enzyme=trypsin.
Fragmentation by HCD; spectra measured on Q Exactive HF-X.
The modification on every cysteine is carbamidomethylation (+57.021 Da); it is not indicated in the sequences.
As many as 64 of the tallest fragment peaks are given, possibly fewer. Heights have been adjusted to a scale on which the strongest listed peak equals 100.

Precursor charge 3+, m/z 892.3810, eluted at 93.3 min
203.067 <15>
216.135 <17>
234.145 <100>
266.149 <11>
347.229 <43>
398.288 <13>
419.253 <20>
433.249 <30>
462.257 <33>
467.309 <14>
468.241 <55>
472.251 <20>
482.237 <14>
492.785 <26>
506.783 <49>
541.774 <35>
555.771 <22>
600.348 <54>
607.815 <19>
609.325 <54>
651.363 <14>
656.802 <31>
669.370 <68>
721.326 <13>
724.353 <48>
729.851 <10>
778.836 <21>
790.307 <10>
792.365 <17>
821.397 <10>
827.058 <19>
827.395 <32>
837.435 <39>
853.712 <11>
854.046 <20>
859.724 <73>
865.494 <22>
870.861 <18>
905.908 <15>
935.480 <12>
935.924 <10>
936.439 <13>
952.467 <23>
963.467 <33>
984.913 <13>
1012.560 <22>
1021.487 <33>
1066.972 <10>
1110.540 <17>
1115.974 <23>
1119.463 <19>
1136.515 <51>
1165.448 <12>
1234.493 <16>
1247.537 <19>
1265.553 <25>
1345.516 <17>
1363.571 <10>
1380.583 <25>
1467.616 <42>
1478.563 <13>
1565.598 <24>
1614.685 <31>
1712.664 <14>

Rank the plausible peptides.
* SDLRKS(ph)PVFSDEDS(ph)DLDFDISK (firm)

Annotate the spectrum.
234.145 y2, 859.724 prec-H3PO4+++, 669.370 b6-H3PO4, 609.325 y5, 600.348 b5, 1136.515 y10-H3PO4, 506.783 b9-H3PO4++, 724.353 y6, 347.229 y3, 1467.616 y13-H3PO4, 837.435 y7, 462.257 y4, 963.467 b8, 1021.487 y9-H3PO4, 1614.685 y14-H3PO4, 656.802 b11++, 433.249 b8-H3PO4++, 1265.553 y11-H3PO4, 1380.583 y12-H3PO4, 1565.598 y13, 952.467 y8, 1115.974 b19-H3PO4++, 865.494 b8-H3PO4, 1012.560 b9-H3PO4, 555.771 b9++, 778.836 b13++, 472.251 b4, 1119.463 y9, 607.815 b11-H3PO4++, 870.861 b15-H3PO4++, 216.135 y2-H2O, 1110.540 b9, 1345.516 y11-H2O, 1234.493 y10, 905.908 y16-H3PO4++, 203.067 b2, 482.237 b8++, 1712.664 y14, 398.288 int LRK, 721.326 b12++, 984.913 b17-H3PO4++, 1478.563 y12, 729.851 b13-H3PO4++

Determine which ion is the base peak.
m/z 234.145 is y2: the last 2 residues (SK), charge 1+.